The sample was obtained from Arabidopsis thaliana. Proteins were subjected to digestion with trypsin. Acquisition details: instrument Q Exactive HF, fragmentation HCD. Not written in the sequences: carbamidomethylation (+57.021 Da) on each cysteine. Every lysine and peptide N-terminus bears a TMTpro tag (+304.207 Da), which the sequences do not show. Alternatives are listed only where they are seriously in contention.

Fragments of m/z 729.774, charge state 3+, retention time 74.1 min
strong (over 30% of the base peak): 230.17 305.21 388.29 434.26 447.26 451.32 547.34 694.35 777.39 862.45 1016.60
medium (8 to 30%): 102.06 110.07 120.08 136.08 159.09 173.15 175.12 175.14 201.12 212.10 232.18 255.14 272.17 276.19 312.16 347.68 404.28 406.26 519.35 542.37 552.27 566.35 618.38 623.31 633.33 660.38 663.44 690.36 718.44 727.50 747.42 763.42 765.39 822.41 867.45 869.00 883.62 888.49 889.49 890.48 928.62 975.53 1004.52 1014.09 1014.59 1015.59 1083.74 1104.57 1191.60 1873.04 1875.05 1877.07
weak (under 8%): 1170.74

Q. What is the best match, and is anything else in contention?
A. ELAEDIESLKK, probability 99%

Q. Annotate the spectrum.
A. imm E 102.06; tag ion 305.21; a1 406.26; b1 434.26; y1 451.32; a2 519.35; y4++ 542.37; b2 547.34; b3 618.38; y6++ 663.44; b4 747.42; b5 862.45; b10++ 869.00; y2 883.62; b6 975.53; y4 1083.74; b7 1104.57; b8 1191.60

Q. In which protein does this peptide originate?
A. Protein CURVATURE THYLAKOID 1A, chloroplastic (CURT1A, O04616), residues 148 to 158; the same sequence is also encoded elsewhere (other genes: 1).